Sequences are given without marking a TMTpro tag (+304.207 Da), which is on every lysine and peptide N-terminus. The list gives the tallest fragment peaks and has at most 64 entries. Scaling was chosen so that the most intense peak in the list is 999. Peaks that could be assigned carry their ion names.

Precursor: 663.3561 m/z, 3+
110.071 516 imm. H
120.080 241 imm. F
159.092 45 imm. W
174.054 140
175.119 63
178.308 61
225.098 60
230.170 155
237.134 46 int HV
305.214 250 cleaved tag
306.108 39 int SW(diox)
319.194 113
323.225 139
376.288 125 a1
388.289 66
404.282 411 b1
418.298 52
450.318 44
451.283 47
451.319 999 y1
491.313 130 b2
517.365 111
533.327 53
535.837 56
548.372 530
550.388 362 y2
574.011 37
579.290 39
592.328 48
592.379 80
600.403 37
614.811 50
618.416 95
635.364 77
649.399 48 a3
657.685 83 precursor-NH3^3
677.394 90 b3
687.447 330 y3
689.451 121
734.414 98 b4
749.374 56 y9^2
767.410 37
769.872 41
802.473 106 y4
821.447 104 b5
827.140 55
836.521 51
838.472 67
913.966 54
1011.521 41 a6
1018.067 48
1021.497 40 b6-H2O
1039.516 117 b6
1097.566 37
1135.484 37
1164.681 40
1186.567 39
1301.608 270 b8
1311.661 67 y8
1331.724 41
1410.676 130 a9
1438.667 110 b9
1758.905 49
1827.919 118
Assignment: VSWGSW(diox)FDHVK [90%]
Modified residues: dioxidation on W6; Matched intensity: 62%; From protein: Sulfotransferase 1C2 (Sult1c2, Q9D939); Position in protein: 168-178; Neutral mass: 1987.046 Da; Stretches of unproven order: none

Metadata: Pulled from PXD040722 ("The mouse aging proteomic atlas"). The sample was obtained from Mus musculus. Digested with trypsin. The experiment used Orbitrap Fusion Lumos as its mass spectrometer.